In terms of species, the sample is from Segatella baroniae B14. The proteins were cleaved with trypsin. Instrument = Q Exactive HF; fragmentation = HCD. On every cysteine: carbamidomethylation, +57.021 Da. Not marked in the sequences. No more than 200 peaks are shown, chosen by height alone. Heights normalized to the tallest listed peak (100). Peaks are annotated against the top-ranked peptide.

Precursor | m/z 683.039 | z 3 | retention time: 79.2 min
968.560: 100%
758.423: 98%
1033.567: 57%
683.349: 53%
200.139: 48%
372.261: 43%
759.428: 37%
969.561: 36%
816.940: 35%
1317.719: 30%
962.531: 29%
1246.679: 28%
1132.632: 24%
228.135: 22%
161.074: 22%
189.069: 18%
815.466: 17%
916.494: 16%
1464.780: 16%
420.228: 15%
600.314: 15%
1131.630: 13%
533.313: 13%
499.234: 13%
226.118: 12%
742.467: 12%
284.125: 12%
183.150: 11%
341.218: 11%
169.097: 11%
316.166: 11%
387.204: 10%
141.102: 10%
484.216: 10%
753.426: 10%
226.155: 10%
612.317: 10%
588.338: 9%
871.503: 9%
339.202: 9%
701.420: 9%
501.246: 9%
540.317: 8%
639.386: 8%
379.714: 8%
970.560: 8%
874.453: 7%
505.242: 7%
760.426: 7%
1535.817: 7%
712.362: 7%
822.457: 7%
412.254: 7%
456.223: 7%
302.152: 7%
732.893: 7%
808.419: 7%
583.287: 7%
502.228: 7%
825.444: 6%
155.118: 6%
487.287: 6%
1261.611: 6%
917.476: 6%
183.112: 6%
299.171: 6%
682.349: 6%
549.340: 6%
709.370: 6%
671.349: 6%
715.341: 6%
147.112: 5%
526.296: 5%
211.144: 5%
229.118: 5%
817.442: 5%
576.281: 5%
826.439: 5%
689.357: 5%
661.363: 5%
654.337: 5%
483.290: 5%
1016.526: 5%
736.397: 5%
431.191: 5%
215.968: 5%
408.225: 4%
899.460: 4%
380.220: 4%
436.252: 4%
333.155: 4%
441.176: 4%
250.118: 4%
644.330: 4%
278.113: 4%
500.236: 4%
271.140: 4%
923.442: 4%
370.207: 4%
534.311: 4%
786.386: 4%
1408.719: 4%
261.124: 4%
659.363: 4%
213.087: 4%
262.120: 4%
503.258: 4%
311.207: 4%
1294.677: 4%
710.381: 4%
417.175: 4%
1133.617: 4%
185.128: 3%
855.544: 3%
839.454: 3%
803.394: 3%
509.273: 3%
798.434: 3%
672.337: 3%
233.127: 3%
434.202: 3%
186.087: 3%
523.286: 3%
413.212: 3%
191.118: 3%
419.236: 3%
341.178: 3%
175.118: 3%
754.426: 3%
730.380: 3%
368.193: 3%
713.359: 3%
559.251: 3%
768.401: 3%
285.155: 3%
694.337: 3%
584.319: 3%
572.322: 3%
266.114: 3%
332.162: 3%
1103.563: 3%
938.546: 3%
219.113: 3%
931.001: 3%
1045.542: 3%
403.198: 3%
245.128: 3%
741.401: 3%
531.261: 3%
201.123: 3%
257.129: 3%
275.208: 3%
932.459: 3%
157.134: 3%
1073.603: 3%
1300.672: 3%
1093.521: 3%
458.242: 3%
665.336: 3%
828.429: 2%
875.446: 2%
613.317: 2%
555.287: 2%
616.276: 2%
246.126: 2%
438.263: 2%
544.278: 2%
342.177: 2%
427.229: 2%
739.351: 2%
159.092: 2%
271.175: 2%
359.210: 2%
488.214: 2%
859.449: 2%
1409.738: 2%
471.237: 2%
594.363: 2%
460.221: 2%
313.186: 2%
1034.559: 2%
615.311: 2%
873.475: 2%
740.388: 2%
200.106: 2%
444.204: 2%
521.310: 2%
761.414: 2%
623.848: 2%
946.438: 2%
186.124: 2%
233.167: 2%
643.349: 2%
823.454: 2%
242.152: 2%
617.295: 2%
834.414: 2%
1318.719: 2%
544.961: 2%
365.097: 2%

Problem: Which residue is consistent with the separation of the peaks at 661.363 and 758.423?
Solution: Observed difference: 97.060. Matching residue: proline (P). Residue mass: 97.053.

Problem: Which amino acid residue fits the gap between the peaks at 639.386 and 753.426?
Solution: The match is asparagine (N): gap 114.040, residue mass 114.043.

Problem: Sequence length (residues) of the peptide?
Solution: Length: 18 residues.

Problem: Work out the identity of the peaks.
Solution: 147.112 [y1], 420.228 [y3], 533.313 [y4], 661.363 [y5], 758.423 [y6], 379.714 [y6^2], 871.503 [y7], 436.252 [y7^2], 968.560 [y8], 1131.630 [y9], 1294.677 [y10], 1408.719 [y11], 228.135 [b2], 341.218 [b3], 412.254 [b4], 483.290 [b5], 540.317 [b6], 639.386 [b7], 753.426 [b8], 916.494 [b9], 403.198 [y3-17], 741.401 [y6-17], 523.286 [b6-17], 736.397 [b8-17], 899.460 [b9-17], 200.139 [a2], 271.140 [int GVN], 299.171 [int AAGV], 313.186 [int IAAG], 339.202 [int LPQ], 342.177 [int AGVN], 387.204 [int ICI], 434.202 [int GVNY], 441.176 [int NYY], 499.234 [int PQIC], 549.340 [int PLPQI], 612.317 [int PQICI], 709.370 [int PLPQIC], 500.236 [int PQIC+i], 534.311 [y4+i], 613.317 [int PQICI+i], 754.426 [b8+i], 759.428 [y6+i], 760.426 [y6+2i], 969.561 [y8+i], 970.560 [y8+2i]

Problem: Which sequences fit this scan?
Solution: NIIAAGVNYYPLPQICIK
Confidence: confident, 99%
Next best: none in contention
Looks chimeric with: GMLDPAFANVAFNLTDPKK [z=3] - 189.069 [b2], 275.208 [y2], 302.152 [b3], 372.261 [y3], 487.287 [y4], 588.338 [y5], 701.420 [y6], 815.466 [y7], 962.531 [y8], 1033.567 [y9], 1132.632 [y10], 1246.679 [y11], 1317.719 [y12], 1464.780 [y13], 1535.817 [y14]